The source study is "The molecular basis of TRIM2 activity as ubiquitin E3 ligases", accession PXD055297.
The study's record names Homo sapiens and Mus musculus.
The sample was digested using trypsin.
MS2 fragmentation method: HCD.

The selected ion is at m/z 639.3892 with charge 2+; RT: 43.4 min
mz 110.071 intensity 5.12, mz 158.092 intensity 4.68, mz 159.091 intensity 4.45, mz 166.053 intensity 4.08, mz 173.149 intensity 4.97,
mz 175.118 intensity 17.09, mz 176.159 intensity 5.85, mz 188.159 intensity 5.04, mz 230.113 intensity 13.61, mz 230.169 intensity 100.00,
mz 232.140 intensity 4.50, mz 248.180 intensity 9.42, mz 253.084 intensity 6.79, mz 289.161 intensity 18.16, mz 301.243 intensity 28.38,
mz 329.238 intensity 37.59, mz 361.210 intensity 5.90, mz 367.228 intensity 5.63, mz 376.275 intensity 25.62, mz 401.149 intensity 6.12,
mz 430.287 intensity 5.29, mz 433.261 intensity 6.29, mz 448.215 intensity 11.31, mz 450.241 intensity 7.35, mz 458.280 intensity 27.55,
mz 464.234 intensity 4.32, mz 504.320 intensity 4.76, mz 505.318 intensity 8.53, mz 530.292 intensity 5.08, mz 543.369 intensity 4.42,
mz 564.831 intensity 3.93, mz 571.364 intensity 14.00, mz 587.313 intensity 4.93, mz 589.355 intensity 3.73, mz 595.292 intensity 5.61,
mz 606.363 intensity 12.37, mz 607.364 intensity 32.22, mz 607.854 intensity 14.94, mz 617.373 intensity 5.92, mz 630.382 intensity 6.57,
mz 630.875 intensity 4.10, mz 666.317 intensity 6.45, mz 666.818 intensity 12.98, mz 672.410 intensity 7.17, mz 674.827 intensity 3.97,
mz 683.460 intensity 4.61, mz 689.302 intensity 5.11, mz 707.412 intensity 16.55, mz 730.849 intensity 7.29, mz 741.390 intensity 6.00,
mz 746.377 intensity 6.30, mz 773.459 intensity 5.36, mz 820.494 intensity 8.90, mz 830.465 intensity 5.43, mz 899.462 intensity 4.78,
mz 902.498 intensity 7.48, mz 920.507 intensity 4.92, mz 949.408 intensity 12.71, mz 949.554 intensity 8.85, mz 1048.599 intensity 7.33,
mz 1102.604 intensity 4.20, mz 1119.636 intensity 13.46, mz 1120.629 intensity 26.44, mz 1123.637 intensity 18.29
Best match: [TMT6plex]-VEITTEK[TMT6plex]
Reliability: 95%
Mods: a TMT 6/10/11-plex tag on the N-terminus and a TMT 6/10/11-plex tag on K7
Elemental formula: C51[13C]8H102N10[15N]2O18
Precursor neutral mass: 1276.764 Da
Order not shown by the fragments: none
Interpreted peaks: whole tag (230.169), b(1) (329.238), a(1) (301.243), b(2) (458.280), y(1) (376.275), y(4) (707.412), b(3) (571.364), y(3) (606.363), y(5) (820.494), y(2) (505.318), b(6) (902.498), b(4) (672.410), prec-H2O++ (630.382), b(5) (773.459), a(2) (430.287), a(3) (543.369), prec-NH3++ (630.875)